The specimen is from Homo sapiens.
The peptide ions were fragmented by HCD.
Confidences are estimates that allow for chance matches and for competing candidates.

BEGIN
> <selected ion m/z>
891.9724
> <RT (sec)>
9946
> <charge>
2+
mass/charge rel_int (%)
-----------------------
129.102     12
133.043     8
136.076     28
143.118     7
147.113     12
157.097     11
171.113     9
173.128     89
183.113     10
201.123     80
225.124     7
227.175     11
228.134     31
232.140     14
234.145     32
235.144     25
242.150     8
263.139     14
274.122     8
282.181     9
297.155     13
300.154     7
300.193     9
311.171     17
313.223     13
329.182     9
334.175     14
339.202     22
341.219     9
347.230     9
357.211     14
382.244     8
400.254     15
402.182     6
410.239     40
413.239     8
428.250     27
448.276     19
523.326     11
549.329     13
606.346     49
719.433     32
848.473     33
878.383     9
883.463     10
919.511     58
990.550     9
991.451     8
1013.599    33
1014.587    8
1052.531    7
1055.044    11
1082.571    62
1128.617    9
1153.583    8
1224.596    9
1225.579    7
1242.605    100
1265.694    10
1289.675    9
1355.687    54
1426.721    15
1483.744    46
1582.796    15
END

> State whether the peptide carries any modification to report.
Yes. To be listed: carbamidomethylation on C7.

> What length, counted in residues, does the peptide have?
Length: 17 residues.

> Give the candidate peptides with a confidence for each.
SIVGALC[Carbamidomethyl]YAELGTTISK (confidence 99%)

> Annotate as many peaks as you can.
y1-H2O at 129.102, immonium C(cam) at 133.043, immonium Y at 136.076, int LG-CO at 143.118, y1 at 147.113, int VG at 157.097, int LG at 171.113, a2 at 173.128, b2-H2O at 183.113, b2 at 201.123, int VGA at 228.134, y2 at 234.145, int GAL at 242.150, int LC[Carbamidomethyl] at 274.122, b3-H2O at 282.181, int ELG at 300.154, b3 at 300.193, b4-H2O at 339.202, int IVGA at 341.219, y3 at 347.230, b4 at 357.211, a5 at 400.254, int GALC[Carbamidomethyl] at 402.182, b5-H2O at 410.239, b5 at 428.250, y4 at 448.276, b6-H2O at 523.326, y5 at 549.329, y6 at 606.346, y7 at 719.433, y8 at 848.473, p-NH3²⁺ at 883.463, y9 at 919.511, y10 at 1082.571, y11-H2O at 1224.596, y11-NH3 at 1225.579, y11 at 1242.605, y12 at 1355.687, y13 at 1426.721, y14 at 1483.744

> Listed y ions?
y1, y2, y3, y4, y5, y6, y7, y8, y9, y10, y11, y12, y13 and y14.

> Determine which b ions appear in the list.
b2, b3, b4 and b5.

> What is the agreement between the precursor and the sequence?
The m/z calculates to 891.9689, so the error is +3.9 ppm.